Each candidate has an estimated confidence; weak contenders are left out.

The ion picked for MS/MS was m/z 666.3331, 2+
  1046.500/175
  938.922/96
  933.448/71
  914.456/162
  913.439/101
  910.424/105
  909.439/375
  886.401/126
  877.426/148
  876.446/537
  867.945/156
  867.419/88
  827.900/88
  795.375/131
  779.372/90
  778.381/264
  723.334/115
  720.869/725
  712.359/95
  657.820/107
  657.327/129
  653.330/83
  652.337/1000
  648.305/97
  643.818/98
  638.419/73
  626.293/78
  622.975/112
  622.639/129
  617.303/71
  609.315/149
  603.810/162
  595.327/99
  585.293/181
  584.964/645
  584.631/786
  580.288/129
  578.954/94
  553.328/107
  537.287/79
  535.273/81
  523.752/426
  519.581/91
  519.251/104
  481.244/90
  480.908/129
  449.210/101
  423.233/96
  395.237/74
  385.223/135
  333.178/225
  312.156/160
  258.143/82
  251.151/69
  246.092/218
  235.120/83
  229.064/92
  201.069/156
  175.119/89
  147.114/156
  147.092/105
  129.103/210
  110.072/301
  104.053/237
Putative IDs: {"ATLHNADYIGEK": 0.90}
Mods: none | Formula: C58H90N16O20 | Theoretical neutral mass: 1330.6517 Da | Share of listed intensity explained: 27% | Backbone bonds with an ion: 8 of 11 | Protein: DNA ligase (ligA, A0A8S0XZ62) | Location: 387-398
Peak annotations: 147.114 (y_1), 333.178 (y_3), 609.315 (y_5), 795.375 (y_7), 909.439 (y_8), 1046.500 (y_9), 523.752 (y_9^2+), 580.288 (y_10^2+), 423.233 (b_4), 537.287 (b_5), 723.334 (b_7), 886.401 (b_8), 129.103 (y_1-H2O), 258.143 (y_2-H2O), 395.237 (a_4), 657.327 (prec-H2O^2+), 657.820 (prec-NH3^2+), 110.072 (imm H)

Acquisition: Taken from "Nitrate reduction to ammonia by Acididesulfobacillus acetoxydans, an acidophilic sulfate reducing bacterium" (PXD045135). The sample analysed here came from Acididesulfobacillus acetoxydans. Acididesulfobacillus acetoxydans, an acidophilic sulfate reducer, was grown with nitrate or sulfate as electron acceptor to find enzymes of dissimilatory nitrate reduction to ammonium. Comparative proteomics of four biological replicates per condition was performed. Recorded for this sample: strain: DSM 29876; material: cells; medium: anoxic basal medium with glycerol and yeast extract; time: mid-exponential phase; treatment: nitrate as electron acceptor (20 mM nitrate). Enzyme used for proteolysis: trypsin. The instrument was Orbitrap Exploris 480, and the fragmentation method was HCD.